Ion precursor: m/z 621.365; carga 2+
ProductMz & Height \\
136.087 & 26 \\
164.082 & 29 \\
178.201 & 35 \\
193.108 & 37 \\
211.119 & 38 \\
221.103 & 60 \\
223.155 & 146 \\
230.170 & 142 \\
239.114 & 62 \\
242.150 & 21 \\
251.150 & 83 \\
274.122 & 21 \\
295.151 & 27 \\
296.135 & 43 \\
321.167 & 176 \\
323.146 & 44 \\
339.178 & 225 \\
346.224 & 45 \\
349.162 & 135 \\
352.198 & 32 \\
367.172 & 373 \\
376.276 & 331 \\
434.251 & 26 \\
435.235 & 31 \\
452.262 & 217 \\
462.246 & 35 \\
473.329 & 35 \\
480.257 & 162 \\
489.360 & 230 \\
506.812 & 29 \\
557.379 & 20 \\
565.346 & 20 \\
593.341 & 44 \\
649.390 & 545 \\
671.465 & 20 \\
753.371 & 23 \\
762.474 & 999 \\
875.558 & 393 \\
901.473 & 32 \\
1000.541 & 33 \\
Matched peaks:
762.474,y4
649.390,y3
875.558,y5
367.172,b4
376.276,y1
489.360,y2
339.178,a4
452.262,a5
480.257,b5
223.155,int HI-CO
230.170,intact tag
349.162,b4-H2O
251.150,int HI
239.114,int TH
221.103,int TH-H2O
593.341,b6
296.135,int GTH
211.119,int TH-CO
462.246,b5-H2O
352.198,int THI
506.812,y6^2
753.371,b7
274.122,int LC(+57.02)
565.346,a6
Peptide call: AGTHILC(+57.02)IK(+229.16)
Probability: 99%
Next best: n/a
PTMs: carbamidomethylation on C7 and a TMT 6/10/11-plex tag on K9
Theoretical neutral mass: 1240.7165 Da
Matched intensity: 87%
Bonds covered: 6 of 8
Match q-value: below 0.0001
Precursor neutral mass: 1240.715 Da
Order not fixed by the main ion series: A1-T3

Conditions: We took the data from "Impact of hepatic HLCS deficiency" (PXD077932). organism=Mus musculus. The sample: run type: fraction series; material: liver; genotype: Hlcs floxed; time: 24 h fasted; tmt mix: eGFP-injected control and iCre-injected Hlcs liver knockout; fraction: 3. Proteolytic enzyme: trypsin. Mass spectrometer Orbitrap Fusion Lumos, fragmentation HCD.